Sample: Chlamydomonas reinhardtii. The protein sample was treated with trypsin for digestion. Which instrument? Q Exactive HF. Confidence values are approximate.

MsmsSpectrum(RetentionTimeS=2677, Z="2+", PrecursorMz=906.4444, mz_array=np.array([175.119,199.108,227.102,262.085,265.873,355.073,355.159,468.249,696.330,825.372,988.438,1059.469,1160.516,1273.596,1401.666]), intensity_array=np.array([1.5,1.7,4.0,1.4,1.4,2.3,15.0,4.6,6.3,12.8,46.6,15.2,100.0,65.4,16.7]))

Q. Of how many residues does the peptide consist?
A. It contains 16 residues.

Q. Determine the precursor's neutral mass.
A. 1810.874 Da, found by subtracting 1.00728 from the m/z and multiplying the difference by 2.

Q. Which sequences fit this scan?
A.
#1 LAPEQLTAYEAYSAER (confidence 99%)

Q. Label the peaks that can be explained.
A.
* 1160.516 = y(10)
* 1273.596 = y(11)
* 988.438 = y(8)
* 1401.666 = y(12)
* 1059.469 = y(9)
* 355.159 = int(PEQ)
* 825.372 = y(7)
* 696.330 = y(6)
* 227.102 = int(PE)
* 199.108 = int(PE-CO)
* 175.119 = y(1)

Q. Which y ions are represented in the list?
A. y1, y6, y7, y8, y9, y10, y11 and y12.

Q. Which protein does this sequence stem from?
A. Uncharacterized protein (CHLRE_04g225400v5, A0A2K3DUJ3), residues 93 to 108.